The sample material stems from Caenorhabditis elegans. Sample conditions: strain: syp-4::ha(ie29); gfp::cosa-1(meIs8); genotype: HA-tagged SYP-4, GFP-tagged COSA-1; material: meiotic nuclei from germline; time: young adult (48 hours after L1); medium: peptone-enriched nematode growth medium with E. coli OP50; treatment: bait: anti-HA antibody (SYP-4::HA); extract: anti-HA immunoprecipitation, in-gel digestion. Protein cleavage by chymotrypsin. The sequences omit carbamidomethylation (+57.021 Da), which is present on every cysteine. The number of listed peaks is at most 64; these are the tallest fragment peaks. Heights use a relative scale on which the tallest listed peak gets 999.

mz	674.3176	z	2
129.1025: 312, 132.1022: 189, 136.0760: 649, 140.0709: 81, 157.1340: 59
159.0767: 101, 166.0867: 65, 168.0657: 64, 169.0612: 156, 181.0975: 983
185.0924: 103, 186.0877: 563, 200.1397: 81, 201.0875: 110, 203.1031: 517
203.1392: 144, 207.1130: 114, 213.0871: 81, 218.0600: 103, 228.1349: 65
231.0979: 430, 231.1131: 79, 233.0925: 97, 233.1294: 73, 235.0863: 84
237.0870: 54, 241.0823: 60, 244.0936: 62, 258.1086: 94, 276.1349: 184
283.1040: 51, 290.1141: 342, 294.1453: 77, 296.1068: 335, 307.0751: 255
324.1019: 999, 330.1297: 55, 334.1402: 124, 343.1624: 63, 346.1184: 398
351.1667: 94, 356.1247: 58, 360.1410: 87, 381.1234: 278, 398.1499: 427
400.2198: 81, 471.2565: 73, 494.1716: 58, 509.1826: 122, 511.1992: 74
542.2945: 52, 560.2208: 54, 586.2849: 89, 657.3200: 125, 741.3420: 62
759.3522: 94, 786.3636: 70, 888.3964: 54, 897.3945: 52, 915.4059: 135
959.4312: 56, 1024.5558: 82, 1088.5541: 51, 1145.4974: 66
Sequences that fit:
  TEEEAKAEAADAL, 99%
Formula: C55H90N14O25; Share of listed intensity explained: 17%; Bonds covered: 8 of 12; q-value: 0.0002
Peak annotations:
129.1025: 312 [?], 132.1022: 189 [y(1)], 136.0760: 649 [?], 140.0709: 81 [?], 157.1340: 59 [?]
159.0767: 101 [?], 166.0867: 65 [?], 168.0657: 64 [?], 169.0612: 156 [?], 181.0975: 983 [?]
185.0924: 103 [?], 186.0877: 563 [?], 200.1397: 81 [?], 201.0875: 110 [?], 203.1031: 517 [a(2)]
203.1392: 144 [y(2)], 207.1130: 114 [?], 213.0871: 81 [b(2)-H2O], 218.0600: 103 [?], 228.1349: 65 [?]
231.0979: 430 [b(2)], 231.1131: 79 [?], 233.0925: 97 [?], 233.1294: 73 [?], 235.0863: 84 [?]
237.0870: 54 [?], 241.0823: 60 [?], 244.0936: 62 [?], 258.1086: 94 [?], 276.1349: 184 [?]
283.1040: 51 [?], 290.1141: 342 [?], 294.1453: 77 [?], 296.1068: 335 [?], 307.0751: 255 [?]
324.1019: 999 [?], 330.1297: 55 [?], 334.1402: 124 [?], 343.1624: 63 [?], 346.1184: 398 [?]
351.1667: 94 [?], 356.1247: 58 [?], 360.1410: 87 [b(3)], 381.1234: 278 [?], 398.1499: 427 [?]
400.2198: 81 [?], 471.2565: 73 [?], 494.1716: 58 [?], 509.1826: 122 [?], 511.1992: 74 [?]
542.2945: 52 [?], 560.2208: 54 [b(5)], 586.2849: 89 [?], 657.3200: 125 [?], 741.3420: 62 [b(7)-H2O]
759.3522: 94 [b(7)], 786.3636: 70 [?], 888.3964: 54 [b(8)], 897.3945: 52 [?], 915.4059: 135 [?]
959.4312: 56 [b(9)], 1024.5558: 82 [?], 1088.5541: 51 [?], 1145.4974: 66 [b(11)]